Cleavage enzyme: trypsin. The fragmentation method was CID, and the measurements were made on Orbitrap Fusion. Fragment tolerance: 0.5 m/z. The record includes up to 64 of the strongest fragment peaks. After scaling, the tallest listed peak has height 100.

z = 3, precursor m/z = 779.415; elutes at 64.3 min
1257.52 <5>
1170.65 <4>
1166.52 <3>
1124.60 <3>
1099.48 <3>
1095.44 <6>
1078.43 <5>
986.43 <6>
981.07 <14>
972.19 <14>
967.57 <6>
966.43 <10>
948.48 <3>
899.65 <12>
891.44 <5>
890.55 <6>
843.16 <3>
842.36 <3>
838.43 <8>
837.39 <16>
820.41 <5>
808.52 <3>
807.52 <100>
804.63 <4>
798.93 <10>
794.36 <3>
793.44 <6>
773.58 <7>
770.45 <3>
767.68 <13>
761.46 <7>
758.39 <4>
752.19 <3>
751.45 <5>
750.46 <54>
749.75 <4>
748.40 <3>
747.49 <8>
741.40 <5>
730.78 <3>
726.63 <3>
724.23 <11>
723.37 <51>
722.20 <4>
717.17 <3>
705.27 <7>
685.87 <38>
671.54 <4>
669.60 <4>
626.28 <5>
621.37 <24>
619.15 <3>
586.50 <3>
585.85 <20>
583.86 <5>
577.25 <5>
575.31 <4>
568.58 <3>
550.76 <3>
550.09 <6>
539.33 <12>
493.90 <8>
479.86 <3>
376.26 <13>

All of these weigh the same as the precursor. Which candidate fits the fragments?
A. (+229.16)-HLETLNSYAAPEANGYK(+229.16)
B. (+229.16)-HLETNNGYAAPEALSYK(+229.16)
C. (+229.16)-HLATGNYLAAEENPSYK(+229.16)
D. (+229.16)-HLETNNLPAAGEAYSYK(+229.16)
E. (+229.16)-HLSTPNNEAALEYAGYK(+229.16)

Candidate C. b and y ions matched in the spectrum: 7 for A, 8 for B, 24 for C, 7 for D and 5 for E.

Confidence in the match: 99%
Peak labels: 807.52 is b13^2; 750.46 is b12^2; 723.37 is y4; 685.87 is b11^2; 621.37 is b10^2; 585.85 is b9^2; 837.39 is y5; 981.07 is b16^2; 972.19 is b16-H2O^2; 376.26 is y1; 899.65 is b15^2; 539.33 is y2; 724.23 is y4 iso1; 966.43 is y6; 838.43 is y5 iso1; 493.90 is b7^2; 1095.44 is y7; 986.43 is b7; 967.57 is y6 iso1; 1078.43 is y7-NH3; 583.86 is y8^2; 626.28 is y3; 820.41 is y5-NH3; 1170.65 is b9; 1166.52 is y8; 1099.48 is b8; 948.48 is y6-H2O